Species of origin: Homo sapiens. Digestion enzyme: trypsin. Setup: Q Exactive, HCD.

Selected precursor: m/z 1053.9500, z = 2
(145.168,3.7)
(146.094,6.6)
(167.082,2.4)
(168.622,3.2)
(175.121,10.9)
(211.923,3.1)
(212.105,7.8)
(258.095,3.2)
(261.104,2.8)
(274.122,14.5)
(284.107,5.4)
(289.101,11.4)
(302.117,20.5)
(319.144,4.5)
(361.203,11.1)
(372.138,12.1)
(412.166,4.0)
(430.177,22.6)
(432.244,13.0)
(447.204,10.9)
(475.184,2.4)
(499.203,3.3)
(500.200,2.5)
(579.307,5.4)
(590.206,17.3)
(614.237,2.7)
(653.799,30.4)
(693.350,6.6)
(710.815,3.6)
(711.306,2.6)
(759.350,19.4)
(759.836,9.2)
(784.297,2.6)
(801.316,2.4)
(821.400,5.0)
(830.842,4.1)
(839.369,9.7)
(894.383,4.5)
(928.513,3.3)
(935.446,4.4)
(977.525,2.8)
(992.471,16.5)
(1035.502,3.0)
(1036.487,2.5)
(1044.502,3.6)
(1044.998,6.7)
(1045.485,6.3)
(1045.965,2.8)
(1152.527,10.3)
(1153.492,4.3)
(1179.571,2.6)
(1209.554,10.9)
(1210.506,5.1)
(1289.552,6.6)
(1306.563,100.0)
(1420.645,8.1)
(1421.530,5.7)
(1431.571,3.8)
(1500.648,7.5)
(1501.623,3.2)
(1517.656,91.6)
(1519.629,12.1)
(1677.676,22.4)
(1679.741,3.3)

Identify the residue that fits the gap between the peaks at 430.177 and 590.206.
The residue matching the gap of 160.029 is cysteine (C) with carbamidomethylation, residue mass 160.031.

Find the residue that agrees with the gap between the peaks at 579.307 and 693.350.
Measured gap 114.043 versus residue mass 114.043: a match to asparagine (N).

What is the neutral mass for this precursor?
(m/z − 1.00728) × 2 = 2105.885 Da.

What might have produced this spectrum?
DWQC(cam)PNPGC(cam)GNQNFAWR, near certain, 99%

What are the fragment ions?
175.121: y1, 212.105: internal PN, 261.104: internal QC(cam)-CO, 274.122: a2, 284.107: b2-H2O, 289.101: internal QC(cam), 302.117: b2, 361.203: y2, 372.138: internal C(cam)PN, 412.166: b3-H2O, 430.177: b3, 432.244: y3, 579.307: y4, 590.206: b4, 614.237: internal PGC(cam)GNQ, 653.799: y11²⁺, 693.350: y5, 710.815: y12²⁺, 759.350: y13²⁺, 801.316: b6, 821.400: y6, 830.842: y14-NH3²⁺, 839.369: y14²⁺, 935.446: y7, 992.471: y8, 1152.527: y9, 1289.552: y11-NH3, 1306.563: y11, 1420.645: y12, 1500.648: y13-NH3, 1517.656: y13, 1677.676: y14

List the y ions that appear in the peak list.
y1, y2, y3, y4, y5, y6, y7, y8, y9, y11, y12, y13 and y14.